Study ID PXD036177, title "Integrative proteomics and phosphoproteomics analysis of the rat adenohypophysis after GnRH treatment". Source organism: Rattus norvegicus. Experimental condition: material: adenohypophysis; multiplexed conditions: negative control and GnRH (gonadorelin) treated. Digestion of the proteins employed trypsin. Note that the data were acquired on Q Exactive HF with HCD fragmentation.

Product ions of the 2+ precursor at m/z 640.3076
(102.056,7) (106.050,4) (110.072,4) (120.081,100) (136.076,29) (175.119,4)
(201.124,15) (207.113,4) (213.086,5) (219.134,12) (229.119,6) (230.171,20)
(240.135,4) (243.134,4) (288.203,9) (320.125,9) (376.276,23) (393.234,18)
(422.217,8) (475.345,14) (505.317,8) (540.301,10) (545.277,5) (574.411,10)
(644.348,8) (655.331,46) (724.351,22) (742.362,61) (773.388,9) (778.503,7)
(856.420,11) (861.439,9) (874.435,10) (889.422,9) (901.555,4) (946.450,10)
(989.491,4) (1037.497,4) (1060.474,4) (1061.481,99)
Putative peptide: [+229.1629]-YFDSFGDLS (firm, 99%)
Calculated monoisotopic mass: 1278.5971 Da
Precursor mass error: +2.8 ppm
Matched intensity: 74%
Bond coverage: 8 of 8
Order taken from the database: none
Matched peaks: 106.05: y1 | 120.08: imm(F) | 136.08: imm(Y) | 201.12: y2-18 | 219.13: y2 | 229.12: internal-DL | 230.17: cleaved tag | 320.13: internal-FGD | 393.23: b1 | 540.30: b2 | 655.33: b3 | 724.35: b4-18 | 742.36: b4 | 861.44: a5 | 889.42: b5 | 946.45: b6 | 1061.48: b7